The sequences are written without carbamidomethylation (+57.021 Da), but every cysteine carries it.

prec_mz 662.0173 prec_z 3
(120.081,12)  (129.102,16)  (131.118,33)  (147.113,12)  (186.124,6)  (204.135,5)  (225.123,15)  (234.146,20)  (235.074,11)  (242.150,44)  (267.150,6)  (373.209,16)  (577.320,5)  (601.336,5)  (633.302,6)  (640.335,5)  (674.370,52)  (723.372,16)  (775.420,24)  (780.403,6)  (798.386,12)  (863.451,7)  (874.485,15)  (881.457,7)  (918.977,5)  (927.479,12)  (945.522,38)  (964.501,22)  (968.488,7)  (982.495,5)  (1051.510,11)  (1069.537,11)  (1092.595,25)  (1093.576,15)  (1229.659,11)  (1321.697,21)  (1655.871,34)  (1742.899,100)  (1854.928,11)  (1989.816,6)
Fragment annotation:
147.113 → y1 +K
234.146 → y2 +S
577.320 → y5 +TIE
674.370 → y6 +P
775.420 → y7 +T
874.485 → y8 +V
945.522 → y9 +A
1092.595 → y10 +F
1229.659 → y11 +H
723.372 → y13(2+) +ES
1655.871 → y15 +PI
1742.899 → y16 +S
242.150 → b2 +LQ
129.102 → y1-18
863.451 → y16-17(2+)
927.479 → y17-17(2+)
225.123 → b2-17
120.081 → F immonium
Candidate peptides:
1. LQSPIESHFAVTPTIESK - high
Chemical formula: C89H142N22O29
Calculated monoisotopic mass: 1983.0313 Da
Error: -0.6 ppm
Intensity explained: 66%
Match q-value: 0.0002
From protein: Protein FAM91A1 (LOC113503321, A0A7E5WJW2)
Location: 706-723
Species: Trichoplusia ni
Precursor neutral mass: 1983.030 Da

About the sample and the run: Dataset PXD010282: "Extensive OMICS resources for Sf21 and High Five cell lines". The study's record names Spodoptera frugiperda and Trichoplusia ni. Sample details: strain: High Five; material: cells; extract: tryptic peptides, high pH reversed-phase prefractionated; method: MaxQuant Andromeda peak list, HCD FTMS. Digestion: trypsin. Processing: isotope clusters collapsed and converted to charge 1; other peaks left as measured.